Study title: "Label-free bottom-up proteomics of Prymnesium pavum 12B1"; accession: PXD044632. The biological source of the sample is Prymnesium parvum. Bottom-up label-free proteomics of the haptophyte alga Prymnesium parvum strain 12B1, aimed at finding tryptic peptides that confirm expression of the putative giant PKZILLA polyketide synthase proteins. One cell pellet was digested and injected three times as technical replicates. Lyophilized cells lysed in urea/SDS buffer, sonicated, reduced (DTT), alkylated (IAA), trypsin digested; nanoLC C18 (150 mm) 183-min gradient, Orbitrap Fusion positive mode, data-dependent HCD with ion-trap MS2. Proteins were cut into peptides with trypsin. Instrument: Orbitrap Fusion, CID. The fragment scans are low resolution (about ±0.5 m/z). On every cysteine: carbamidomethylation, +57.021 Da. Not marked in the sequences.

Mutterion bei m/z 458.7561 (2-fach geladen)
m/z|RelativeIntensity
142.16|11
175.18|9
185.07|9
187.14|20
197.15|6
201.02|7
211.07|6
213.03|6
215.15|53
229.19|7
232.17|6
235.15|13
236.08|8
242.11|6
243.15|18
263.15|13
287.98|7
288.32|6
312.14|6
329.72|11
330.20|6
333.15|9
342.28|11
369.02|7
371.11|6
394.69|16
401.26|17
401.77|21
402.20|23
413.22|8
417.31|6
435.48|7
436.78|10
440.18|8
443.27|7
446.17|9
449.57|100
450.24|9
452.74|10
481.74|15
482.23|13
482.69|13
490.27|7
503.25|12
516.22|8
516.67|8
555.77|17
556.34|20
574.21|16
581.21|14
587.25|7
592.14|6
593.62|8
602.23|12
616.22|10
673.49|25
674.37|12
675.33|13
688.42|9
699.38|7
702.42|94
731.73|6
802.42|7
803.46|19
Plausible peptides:
- ITDADLIR [high]
Mods: none
Molecular formula: C39H69N11O14
Calculated monoisotopic mass: 915.5025 Da
Mass error: -5.3 ppm
Intensity explained: 39%
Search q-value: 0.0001
From protein: CSC1/OSCA1-like 7TM region domain-containing protein (AB1Y20_001895, A0AB34J7J1)
Position in protein: 106-113
Neutral mass: 915.498 Da
Residues the ladder does not order: A4-D5
Marked peaks: 175.18 y1; 187.14 a2; 197.15 b2-H2O; 215.15 b2; 288.32 y2; 312.14 b3-H2O; 330.20 b3; 401.26 b4 or y3; 449.57 precursor-H2O^2+; 516.22 b5; 702.42 y6; 803.46 y7